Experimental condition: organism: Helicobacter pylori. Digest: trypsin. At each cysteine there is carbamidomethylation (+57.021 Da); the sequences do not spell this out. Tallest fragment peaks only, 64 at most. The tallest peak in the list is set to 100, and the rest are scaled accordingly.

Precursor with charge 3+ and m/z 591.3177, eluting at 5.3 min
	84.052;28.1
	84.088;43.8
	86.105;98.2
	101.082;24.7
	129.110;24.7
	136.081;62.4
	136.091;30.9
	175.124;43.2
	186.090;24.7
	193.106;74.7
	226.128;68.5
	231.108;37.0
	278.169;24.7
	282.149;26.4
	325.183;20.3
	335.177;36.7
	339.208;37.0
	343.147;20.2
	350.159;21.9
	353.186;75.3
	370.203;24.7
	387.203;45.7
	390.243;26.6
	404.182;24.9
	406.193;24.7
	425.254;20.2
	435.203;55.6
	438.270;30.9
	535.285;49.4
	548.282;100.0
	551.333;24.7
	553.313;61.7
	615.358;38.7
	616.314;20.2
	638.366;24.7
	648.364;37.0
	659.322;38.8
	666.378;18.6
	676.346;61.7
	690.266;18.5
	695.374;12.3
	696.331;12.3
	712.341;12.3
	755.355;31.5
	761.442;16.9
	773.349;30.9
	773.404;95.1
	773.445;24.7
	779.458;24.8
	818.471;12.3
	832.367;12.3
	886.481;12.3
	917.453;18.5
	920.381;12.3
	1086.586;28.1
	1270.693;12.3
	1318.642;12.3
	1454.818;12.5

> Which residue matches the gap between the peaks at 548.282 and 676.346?
The gap comes to 128.064. The residue that fits is glutamine (Q), residue mass 128.059.

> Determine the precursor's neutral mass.
Multiplying (m/z − 1.00728) by 3 gives a neutral mass of 1770.931 Da.

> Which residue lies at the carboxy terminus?
Arginine (R).

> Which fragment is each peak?
y1	175.124
int PPS	282.149
int LPQ	339.208
int PPSA	353.186
y6^2	387.203
y3	435.203
y9-17^2	535.285
y4	548.282
y5-17	659.322
y5	676.346
b8-18	755.355
b8	773.404
b9	886.481
y9	1086.586
y11	1270.693
y13	1454.818

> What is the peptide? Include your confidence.
GYPPSALSLLPQLMER - 0.99

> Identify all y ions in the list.
y1, y3, y4, y5, y6, y9, y11 and y13.